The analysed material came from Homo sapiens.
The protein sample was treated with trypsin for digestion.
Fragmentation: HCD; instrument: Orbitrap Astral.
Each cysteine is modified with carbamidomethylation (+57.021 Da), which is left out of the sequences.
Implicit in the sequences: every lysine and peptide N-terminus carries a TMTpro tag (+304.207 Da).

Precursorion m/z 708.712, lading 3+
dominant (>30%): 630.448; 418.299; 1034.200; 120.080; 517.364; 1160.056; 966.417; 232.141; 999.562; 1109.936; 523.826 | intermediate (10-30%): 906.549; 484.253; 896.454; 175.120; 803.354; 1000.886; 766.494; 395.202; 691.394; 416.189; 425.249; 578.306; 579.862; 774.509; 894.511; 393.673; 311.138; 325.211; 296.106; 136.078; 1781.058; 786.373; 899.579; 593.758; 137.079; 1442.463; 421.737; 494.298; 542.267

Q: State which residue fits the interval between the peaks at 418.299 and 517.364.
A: The spacing comes out at 99.065. That corresponds to valine (V), residue mass 99.068.

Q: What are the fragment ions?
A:
120.080  Imm-F
136.078  Imm-Y
175.120  y1
232.141  y2
311.138  internal-FY
393.673  y6-17^2
395.202  y3
418.299  b1
517.364  b2
542.267  y4
630.448  b3
803.354  y6
966.417  y7

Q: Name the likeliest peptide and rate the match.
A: IVLPGNFLYCTFYGR (confident)

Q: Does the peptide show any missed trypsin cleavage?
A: No site was missed.

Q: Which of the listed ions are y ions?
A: y1, y2, y3, y4, y6 and y7.

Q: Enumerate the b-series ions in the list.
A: b1, b2 and b3.

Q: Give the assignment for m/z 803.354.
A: At m/z 803.354: y6, corresponding to the last 6 residues (CTFYGR), charge 1+.